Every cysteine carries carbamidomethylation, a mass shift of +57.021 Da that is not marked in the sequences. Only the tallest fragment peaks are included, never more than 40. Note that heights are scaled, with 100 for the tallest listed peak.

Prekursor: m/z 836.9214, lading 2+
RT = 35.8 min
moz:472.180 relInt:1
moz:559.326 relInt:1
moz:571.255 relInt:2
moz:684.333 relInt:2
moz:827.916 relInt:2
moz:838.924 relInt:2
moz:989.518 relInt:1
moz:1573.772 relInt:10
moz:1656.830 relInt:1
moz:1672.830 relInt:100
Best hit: VPNMEIDDVTALVEK
Posterior probability: 0.60
Measured neutral mass: 1671.828 Da
Labelled peaks:
ion	m/z
b5	571.26
b6	684.33
p-H2O^2	827.92
y9	989.52
y14	1573.77

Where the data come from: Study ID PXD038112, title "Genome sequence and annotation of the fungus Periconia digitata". Source organism: Periconia digitata. Recorded for this sample: strain: Y3 (CNCM I-4278); material: mycelium. Digestion of the proteins employed trypsin. Measured on timsTOF Pro.